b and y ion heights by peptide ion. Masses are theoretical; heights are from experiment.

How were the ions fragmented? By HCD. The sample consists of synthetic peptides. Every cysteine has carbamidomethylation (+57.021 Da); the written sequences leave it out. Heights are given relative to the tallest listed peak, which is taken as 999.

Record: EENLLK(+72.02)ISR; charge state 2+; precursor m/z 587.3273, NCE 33
175.119 = 266 y1
259.092 = 149 b2
262.151 = 291 y2
288.179 = 13 y4^2
344.721 = 23 y5^2
373.135 = 157 b3
375.235 = 461 y3
486.219 = 30 b4
575.351 = 941 y4
688.435 = 999 y5
799.420 = 32 b6
801.519 = 265 y6
915.562 = 469 y7
1044.605 = 25 y8

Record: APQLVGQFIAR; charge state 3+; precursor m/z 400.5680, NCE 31
169.097 = 82 b2
175.119 = 699 y1
180.124 = 35 y3^2
246.156 = 718 y2
253.658 = 38 y4^2
297.156 = 160 b3
359.240 = 971 y3
410.240 = 449 b4
506.309 = 999 y4
509.308 = 278 b5
634.367 = 50 y5
691.389 = 40 y6
694.388 = 229 b7
790.457 = 13 y7
841.457 = 65 b8

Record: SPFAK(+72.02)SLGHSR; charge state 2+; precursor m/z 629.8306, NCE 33
175.119 = 707 y1
185.092 = 674 b2
332.160 = 623 b3
456.231 = 463 y4
542.775 = 539 b10^2
569.315 = 370 y5
586.315 = 509 y10^2
603.314 = 320 b5
656.347 = 818 y6
856.464 = 696 y7
927.501 = 999 y8
1074.569 = 897 y9

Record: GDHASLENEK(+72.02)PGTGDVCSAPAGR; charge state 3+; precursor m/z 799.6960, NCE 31
175.119 = 243 y1
200.619 = 27 y4^2
232.140 = 68 y2
236.137 = 8 y5^2
303.178 = 112 y3
310.115 = 189 b3
381.152 = 260 b4
400.230 = 835 y4
468.184 = 287 b5
471.267 = 267 y5
477.202 = 54 b9^2
495.227 = 24 y10^2
558.299 = 469 y6
574.262 = 69 y12^2
577.260 = 206 b10^2
581.268 = 215 b6
704.821 = 73 b13^2
710.310 = 493 b7
787.367 = 8 y15^2
824.353 = 255 b8
840.379 = 80 b16^2
932.425 = 7 y9
953.396 = 999 b9
963.910 = 122 b18^2
989.447 = 193 y10
999.429 = 6 b19^2
1090.495 = 13 y11
1111.985 = 39 b22^2
1147.516 = 198 y12
1153.512 = 859 b10
1250.565 = 16 b11
1307.586 = 23 b12
1408.634 = 10 b13
1465.655 = 15 b14
1580.682 = 5 b15
1679.751 = 25 b16

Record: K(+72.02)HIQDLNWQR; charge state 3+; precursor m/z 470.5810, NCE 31
152.092 = 8 y2^2
169.595 = 4 b2^2
175.119 = 398 y1
245.132 = 94 y3^2
290.166 = 94 b4^2
302.154 = 6 y4^2
303.178 = 394 y2
338.182 = 671 b2
347.680 = 193 b5^2
404.222 = 2 b6^2
451.266 = 314 b3
489.257 = 729 y3
579.325 = 138 b4
603.300 = 999 y4
605.310 = 45 y9^2
694.352 = 983 b5
716.384 = 45 y5
807.436 = 160 b6
831.411 = 41 y6
921.479 = 68 b7
1072.553 = 2 y8
1107.558 = 2 b8

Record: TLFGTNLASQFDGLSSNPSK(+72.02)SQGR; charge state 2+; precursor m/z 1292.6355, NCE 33
175.119 = 240 y1
215.139 = 317 b2
232.140 = 363 y2
447.231 = 696 y4
831.432 = 999 y7
1119.539 = 822 y10
1289.644 = 595 y12
1404.671 = 315 y13
1551.740 = 325 y14
1552.764 = 498 b15